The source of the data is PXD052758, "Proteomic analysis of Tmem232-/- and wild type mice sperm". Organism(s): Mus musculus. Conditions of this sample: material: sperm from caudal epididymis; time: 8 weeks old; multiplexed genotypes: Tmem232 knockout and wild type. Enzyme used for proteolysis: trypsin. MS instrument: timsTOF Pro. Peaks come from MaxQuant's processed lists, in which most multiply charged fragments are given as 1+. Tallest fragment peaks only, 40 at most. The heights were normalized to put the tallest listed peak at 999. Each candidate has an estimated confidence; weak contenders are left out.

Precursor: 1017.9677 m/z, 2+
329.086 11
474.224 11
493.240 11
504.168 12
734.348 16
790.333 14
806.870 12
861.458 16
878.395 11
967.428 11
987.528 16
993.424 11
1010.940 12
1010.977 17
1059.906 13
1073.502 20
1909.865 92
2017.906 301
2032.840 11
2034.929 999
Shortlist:
1. QGC[Carbamidomethyl]GEDKIC[Carbamidomethyl]QSNLQLER: toss-up
Ions assigned:
ion	m/z
prec	2034.929
y8	987.528
b3-NH3	329.086